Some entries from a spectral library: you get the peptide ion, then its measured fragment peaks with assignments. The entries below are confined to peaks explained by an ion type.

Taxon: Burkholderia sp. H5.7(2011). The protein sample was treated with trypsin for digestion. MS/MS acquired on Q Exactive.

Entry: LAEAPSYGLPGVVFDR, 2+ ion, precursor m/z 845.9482
120.081 282 <imm(F)>
129.103 68 <GV-CO internal>
136.076 73 <imm(Y)>
155.082 56 <PG internal>
157.098 51 <GV internal>
157.134 339 <a2>
175.119 296 <y1>
185.093 147 <PS internal>
185.129 718 <b2>
201.087 196 <AE internal>
272.124 208 <AEA internal>
314.171 557 <b3>
330.144 79 <PSY-H2O internal>
348.157 54 <PSY internal>
385.211 154 <b4>
405.179 121 <PSYG internal>
437.214 91 <y3>
518.261 135 <PSYGL internal>
536.283 107 <y4>
653.849 60 <y12^2>
692.371 52 <y6>
772.401 56 <y7-NH3>
789.427 1000 <y7>
902.510 78 <y8>
959.535 351 <y9>
1122.599 108 <y10>
1209.627 97 <y11>
1306.690 401 <y12>
Certainty: 99%

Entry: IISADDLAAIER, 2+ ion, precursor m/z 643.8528
131.081 33 <SA-CO internal>
159.077 29 <SA internal>
173.129 20 <IS-CO internal>
175.119 101 <y1>
199.180 638 <a2>
201.123 34 <IS internal>
227.175 180 <b2>
274.105 16 <SAD internal>
296.197 28 <b3-H2O>
304.162 28 <y2>
314.206 32 <b3>
389.130 25 <SADD internal>
417.246 29 <y3>
488.283 69 <y4>
559.319 117 <y5>
672.404 139 <y6>
787.430 130 <y7>
902.458 152 <y8>
973.493 122 <y9>
1042.521 28 <y10-H2O>
1060.526 1000 <y10>
1173.606 54 <y11>
Certainty: 99%

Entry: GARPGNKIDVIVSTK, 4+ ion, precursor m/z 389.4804
129.103 952 <y1-H2O>
130.087 468 <y1-NH3>
147.113 849 <y1>
159.113 90 <VS-CO internal>
169.097 258 <VS-H2O internal>
187.108 347 <VS internal>
230.151 179 <y2-H2O>
248.161 543 <y2>
285.167 569 <b3>
317.182 93 <y3-H2O>
335.193 1000 <y3>
397.735 159 <b8^2>
416.251 95 <y4-H2O>
434.262 984 <y4>
446.244 89 <b9-H2O^2>
455.250 842 <b9^2>
504.785 449 <b10^2>
553.283 245 <b6>
681.379 285 <b7>
794.462 160 <b8>
909.494 139 <b9>
Certainty: 99%

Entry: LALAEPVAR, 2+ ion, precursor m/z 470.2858
70.066 214 <imm(P)>
72.082 151 <imm(V)>
84.045 36 <imm(E-H2O)>
86.097 1000 <imm(L/I)>
102.055 30 <imm(E)>
112.087 18 <imm(R-NH3)>
143.118 24 <VA-CO internal>
157.110 17 <y1-H2O>
157.134 415 <a2>
158.093 20 <y1-NH3>
169.134 28 <PV-CO internal>
171.113 87 <VA internal>
175.119 154 <y1>
185.129 533 <b2>
197.128 29 <PV internal>
201.088 35 <AE internal>
221.642 35 <y4^2>
229.131 20 <y2-NH3>
246.156 44 <y2>
256.165 33 <ALA internal>
268.166 17 <PVA internal>
298.212 75 <b3>
314.171 47 <LAE internal>
345.227 18 <y3>
385.209 17 <ALAE internal>
425.249 59 <y4-NH3>
442.278 502 <y4>
553.309 30 <y5-H2O>
571.321 201 <y5>
642.358 430 <y6>
755.442 291 <y7>
826.477 114 <y8>
Certainty: 99%